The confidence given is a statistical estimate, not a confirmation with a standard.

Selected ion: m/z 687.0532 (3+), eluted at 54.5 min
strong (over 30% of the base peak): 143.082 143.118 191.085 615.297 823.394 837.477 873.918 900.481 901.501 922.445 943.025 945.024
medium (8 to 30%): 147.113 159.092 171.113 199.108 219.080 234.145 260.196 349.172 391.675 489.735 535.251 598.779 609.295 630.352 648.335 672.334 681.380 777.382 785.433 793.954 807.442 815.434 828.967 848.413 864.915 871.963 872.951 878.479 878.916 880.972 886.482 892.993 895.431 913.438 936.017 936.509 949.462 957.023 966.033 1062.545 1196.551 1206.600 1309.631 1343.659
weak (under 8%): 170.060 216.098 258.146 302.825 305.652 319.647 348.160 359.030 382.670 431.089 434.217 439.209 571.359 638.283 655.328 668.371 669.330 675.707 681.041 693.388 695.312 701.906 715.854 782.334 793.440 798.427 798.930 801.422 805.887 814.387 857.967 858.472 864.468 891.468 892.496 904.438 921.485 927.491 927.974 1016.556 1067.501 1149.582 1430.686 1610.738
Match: GLSQSALPYRRSVPTWLK
Confidence: fairly high
PTMs: none | Formula: C94H151N27O25 | Error: +0.2 ppm | Explained intensity: 33% | Source protein: Small ribosomal subunit protein uS15 (Rps13, P62301) | Taxon: Mus musculus | Neutral mass: 2058.138 Da | Stretches of unproven order: G1-L2, A6-L7, P8-T15
Peak identities: 147.113 y1, 260.196 y2, 701.906 y11++, 793.954 y13++, 837.477 y14++, 901.501 y15++, 945.024 y16++, 630.352 y16+++, 171.113 b2, 258.146 b3, 807.442 b15++, 900.481 b16++, 957.023 b17++, 693.388 y11-NH3++, 828.967 y14-NH3++, 892.496 y15-H2O++, 892.993 y15-NH3++, 936.017 y16-H2O++, 936.509 y16-NH3++, 798.930 b15-NH3++, 891.468 b16-H2O++, 143.118 a2, 681.380 parent-NH3+++, 159.092 imm. W
Likely also present: SMPTSQSHGSLTAELWDSK (3+), giving 219.080 b2, 234.145 y2, 349.172 y3, 535.251 y4, 648.335 y5, 777.382 y6, 848.413 y7, 949.462 y8, 1062.545 y9, 1149.582 y10, 1206.600 y11, 1343.659 y12, 1430.686 y13

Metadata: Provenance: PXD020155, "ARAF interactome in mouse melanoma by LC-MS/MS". The sample was sourced from Mus musculus. The digestion used trypsin. The mass spectrometer used was Q Exactive HF-X, with HCD as the fragmentation method.